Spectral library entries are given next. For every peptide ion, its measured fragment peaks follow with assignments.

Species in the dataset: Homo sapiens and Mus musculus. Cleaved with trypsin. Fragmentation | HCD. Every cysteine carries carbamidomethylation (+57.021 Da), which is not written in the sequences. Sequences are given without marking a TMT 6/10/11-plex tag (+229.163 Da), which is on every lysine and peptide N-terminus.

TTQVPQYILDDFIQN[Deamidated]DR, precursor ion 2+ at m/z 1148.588
158.056	17	?
158.092	27	y1-NH3
173.149	16	?
175.119	304	y1
175.156	18	?
188.159	19	?
226.119	80	internal PQ
230.114	25	internal TQ
230.170	161	cleaved tag
238.082	16	?
255.109	20	?
272.136	16	y2-H2O
273.120	60	y2-NH3
287.192	31	?
290.117	25	?
290.146	999	y2
303.223	63	a1
316.125	35	?
331.218	139	b1
359.168	56	?
387.162	36	y3-H2O
388.149	32	y3-NH3
388.240	36	?
389.182	98	internal PQY
404.271	39	a2
405.174	163	y3
414.255	33	b2-H2O
432.267	149	b2
449.292	53	?
474.271	22	?
480.184	17	?
488.304	15	?
491.214	17	internal LDDF
502.267	47	internal PQYI
516.206	37	y4-NH3
516.299	85	?
532.330	172	a3
533.232	30	y4
542.314	82	b3-H2O
559.329	23	?
560.245	18	?
560.325	751	b3
615.362	32	?
631.398	210	a4
646.315	17	y5
659.393	407	b4
730.379	28	internal PQYILD
793.385	156	y6
845.406	27	?
884.504	51	b6
908.412	112	y7
1019.572	18	a7
1023.434	18	y8
1047.568	40	b7
1048.570	41	b7 M+1
1136.525	22	y9
1140.574	20	?
1160.652	26	b8
1349.648	23	?
1413.671	17	?
1504.791	26	?
1637.779	69	y13
1638.784	197	?
1737.848	22	?
P(correct): 99%